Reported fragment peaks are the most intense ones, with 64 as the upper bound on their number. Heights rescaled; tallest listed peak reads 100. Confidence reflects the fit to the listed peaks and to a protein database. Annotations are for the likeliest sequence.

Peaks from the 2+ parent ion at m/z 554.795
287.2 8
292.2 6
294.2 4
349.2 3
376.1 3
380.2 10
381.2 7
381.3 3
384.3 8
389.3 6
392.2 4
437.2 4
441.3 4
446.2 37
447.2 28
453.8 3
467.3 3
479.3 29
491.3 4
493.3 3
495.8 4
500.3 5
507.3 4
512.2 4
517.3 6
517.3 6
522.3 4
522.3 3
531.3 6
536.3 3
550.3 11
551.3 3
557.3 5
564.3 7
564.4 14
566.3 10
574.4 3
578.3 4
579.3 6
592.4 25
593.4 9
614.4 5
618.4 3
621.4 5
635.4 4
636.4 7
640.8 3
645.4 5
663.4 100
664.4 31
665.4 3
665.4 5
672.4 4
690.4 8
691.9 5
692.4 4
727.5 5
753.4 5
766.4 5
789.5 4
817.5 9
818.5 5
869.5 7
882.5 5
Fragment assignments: y2 (292.2) | y3 (349.2) | b3 (380.2) | y4 (446.2) | b4 (479.3) | y5 (517.3) | a5 (564.4) | b5-H2O (574.4) | b5 (592.4) | b5 isotope (593.4) | b6-H2O (645.4) | b6 (663.4) | b6 isotope (664.4) | b8 (817.5) | b8 isotope (818.5)
Top hit: IHEVLAPGC[Carbamidomethyl]L (confidence 0.99)
Mods: carbamidomethylation on C9; Molecular formula: C49H81N13O14S; Calculated mass: 1107.5747 Da; Matched intensity: 52%; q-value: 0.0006; Residues the ladder does not order: I1-E3, C9-L10

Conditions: Taxon: Homo sapiens. Experimental condition: material: neural retina; clinical group: healthy (no visual impairment). The proteins were cleaved with chymotrypsin. The peptides were measured on timsTOF Pro 2. Expect fragment mass errors of up to 0.5 m/z.